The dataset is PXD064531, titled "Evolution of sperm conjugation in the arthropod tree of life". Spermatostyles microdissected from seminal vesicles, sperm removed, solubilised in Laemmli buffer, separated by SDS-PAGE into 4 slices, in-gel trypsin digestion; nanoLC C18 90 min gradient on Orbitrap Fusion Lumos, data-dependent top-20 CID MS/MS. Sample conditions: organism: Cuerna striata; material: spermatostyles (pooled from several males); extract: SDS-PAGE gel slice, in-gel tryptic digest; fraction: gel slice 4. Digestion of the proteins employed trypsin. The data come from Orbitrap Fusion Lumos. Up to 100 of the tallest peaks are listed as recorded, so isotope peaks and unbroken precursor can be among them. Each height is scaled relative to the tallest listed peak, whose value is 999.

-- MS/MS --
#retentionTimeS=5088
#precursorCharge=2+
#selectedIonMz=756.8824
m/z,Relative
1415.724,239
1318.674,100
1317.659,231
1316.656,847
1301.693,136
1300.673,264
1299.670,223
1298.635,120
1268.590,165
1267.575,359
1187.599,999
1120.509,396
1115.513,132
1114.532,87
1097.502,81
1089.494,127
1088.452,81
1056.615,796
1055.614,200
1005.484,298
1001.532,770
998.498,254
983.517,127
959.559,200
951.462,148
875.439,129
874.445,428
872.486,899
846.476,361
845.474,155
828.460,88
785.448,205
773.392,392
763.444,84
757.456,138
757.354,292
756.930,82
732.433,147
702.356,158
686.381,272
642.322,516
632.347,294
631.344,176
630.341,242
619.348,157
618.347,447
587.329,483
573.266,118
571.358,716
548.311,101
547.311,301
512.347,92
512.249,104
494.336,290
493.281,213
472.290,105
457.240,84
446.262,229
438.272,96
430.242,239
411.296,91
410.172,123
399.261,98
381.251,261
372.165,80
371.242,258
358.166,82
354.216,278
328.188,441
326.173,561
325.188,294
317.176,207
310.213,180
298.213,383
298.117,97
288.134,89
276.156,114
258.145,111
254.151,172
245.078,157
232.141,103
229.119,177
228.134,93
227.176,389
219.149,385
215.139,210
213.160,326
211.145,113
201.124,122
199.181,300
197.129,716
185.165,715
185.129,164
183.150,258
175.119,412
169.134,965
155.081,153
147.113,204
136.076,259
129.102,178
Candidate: PVEWESVDVTPVR [strong]
Matched intensity: 34%
Neutral mass: 1511.750 Da
Specificity: one end was not made by the enzyme
Order not fixed by the main ion series: P11-V12
Fragment assignments: 175.119 -> y1, 371.242 -> y3, 472.290 -> y4, 571.358 -> y5, 686.381 -> y6, 785.448 -> y7, 872.486 -> y8, 1001.532 -> y9, 1187.599 -> y10, 1316.656 -> y11, 1415.724 -> y12, 197.129 -> b2, 326.173 -> b3, 512.249 -> b4, 354.216 -> y3-NH3, 983.517 -> y9-H2O, 1298.635 -> y11-H2O, 169.134 -> a2, 1317.659 -> y11 isotope, 1318.674 -> y11 2nd isotope